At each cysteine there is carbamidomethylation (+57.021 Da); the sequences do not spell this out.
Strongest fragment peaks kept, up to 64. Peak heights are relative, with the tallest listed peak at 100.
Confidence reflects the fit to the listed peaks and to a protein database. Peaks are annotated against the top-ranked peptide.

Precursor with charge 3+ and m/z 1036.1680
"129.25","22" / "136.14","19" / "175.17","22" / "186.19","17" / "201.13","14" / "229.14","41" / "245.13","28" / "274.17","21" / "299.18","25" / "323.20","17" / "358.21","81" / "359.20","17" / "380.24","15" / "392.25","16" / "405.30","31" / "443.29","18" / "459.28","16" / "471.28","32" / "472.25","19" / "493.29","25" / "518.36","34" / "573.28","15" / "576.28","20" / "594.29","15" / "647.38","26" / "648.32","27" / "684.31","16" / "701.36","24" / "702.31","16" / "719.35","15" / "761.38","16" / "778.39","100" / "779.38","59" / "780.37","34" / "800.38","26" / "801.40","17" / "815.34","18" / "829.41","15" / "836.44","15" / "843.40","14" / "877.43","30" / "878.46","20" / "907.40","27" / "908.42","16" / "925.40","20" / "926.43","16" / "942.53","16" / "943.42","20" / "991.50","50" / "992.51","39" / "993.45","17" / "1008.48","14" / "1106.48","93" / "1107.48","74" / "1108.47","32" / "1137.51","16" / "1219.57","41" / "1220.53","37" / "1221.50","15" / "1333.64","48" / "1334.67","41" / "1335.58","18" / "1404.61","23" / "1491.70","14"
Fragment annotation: 175.17: y1, 274.17: y2, 405.30: y3, 518.36: y4, 647.38: y5, 778.39: y6, 877.43: y7, 991.50: y8, 1106.48: y9, 1219.57: y10, 1333.64: y11, 1404.61: y12, 1491.70: y13, 229.14: b2, 358.21: b3, 471.28: b4, 942.53: b8, 761.38: y6-NH3, 201.13: a2, 443.29: a4, 359.20: b3 13C, 779.38: y6 13C, 878.46: y7 13C, 992.51: y8 13C, 1107.48: y9 13C, 1220.53: y10 13C, 1334.67: y11 13C
Match: LDELKPFVDNQNSDSANLDNVMELMVR (0.99)
Calculated mass: 3105.4747 Da
Precursor error: +2.4 ppm
Explained intensity: 59%
Backbone bonds with an ion: 17 of 26
Protein match: glutamate synthase (ferredoxin) (Tery_0466, Q119A1)
Residues: 283-309
Protein's organism: Trichodesmium erythraeum
Neutral mass: 3105.482 Da

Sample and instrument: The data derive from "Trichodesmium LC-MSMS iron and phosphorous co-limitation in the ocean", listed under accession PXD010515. The material is from Trichodesmium erythraeum IMS101. Recorded for this sample: strain: IMS101. Proteins were proteolysed with trypsin. MS instrument: Orbitrap Fusion. Expect fragment mass errors of up to 0.5 m/z.